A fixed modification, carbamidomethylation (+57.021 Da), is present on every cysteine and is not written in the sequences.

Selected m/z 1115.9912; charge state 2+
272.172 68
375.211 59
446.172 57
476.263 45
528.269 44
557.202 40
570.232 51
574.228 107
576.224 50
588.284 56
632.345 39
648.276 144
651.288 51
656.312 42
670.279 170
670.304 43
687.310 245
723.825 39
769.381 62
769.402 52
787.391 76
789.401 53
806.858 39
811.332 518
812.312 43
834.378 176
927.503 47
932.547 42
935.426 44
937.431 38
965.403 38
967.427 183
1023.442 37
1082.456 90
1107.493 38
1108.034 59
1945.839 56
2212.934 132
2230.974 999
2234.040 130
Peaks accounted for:
2230.974,p
811.332,y6
687.310,b6
967.427,y8
834.378,b7
670.279,b6-NH3
648.276,y5
574.228,b5
1082.456,y9
272.172,y2
446.172,b4
1945.839,y16
935.426,b8
557.202,b5-NH3
Putative peptide: ADVCQIFTDVDGVYTCDPR
Confidence in the match: secure
Precursor mass error: +0.3 ppm
Intensity explained: 67%
Bond coverage: 11 of 18
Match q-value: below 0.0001
Protein's organism: Akkermansia muciniphila
Measured neutral mass: 2229.968 Da

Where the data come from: The material is from Akkermansia muciniphila ATCC BAA-835. Sample details: strain: ATCC BAA-835; treatment: monoculture; medium: BHI base medium; material: cell pellet; time: 24 h. Proteolysis was carried out with trypsin. Instrument used: timsTOF Pro.